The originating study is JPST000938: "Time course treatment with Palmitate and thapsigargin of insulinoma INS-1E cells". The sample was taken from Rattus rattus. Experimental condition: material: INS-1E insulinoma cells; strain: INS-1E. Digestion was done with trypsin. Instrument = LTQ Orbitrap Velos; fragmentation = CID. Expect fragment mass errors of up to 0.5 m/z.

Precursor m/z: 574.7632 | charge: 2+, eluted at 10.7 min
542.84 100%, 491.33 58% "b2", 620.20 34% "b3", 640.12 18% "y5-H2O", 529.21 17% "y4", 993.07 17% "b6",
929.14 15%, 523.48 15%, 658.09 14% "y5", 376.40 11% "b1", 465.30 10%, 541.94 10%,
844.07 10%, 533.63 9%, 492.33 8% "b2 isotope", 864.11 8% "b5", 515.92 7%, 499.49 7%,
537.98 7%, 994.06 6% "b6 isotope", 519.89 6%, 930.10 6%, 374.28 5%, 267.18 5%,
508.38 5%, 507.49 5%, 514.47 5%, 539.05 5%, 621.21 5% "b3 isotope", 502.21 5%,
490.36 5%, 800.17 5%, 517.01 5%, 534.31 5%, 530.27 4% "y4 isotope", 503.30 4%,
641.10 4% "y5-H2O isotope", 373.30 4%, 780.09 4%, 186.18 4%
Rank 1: (itraq8)-ADEPM(ox)EH
Assignment confidence: 0.99
Mods: an iTRAQ 8-plex tag on the N-terminus and oxidation on M5
Chemical formula: C40[13C]7H73N12[15N]O18S
Intensity explained: 43%
Backbone bonds with an ion: 5 of 6
Neutral mass: 1147.512 Da
Order not fixed by the main ion series: P4-M5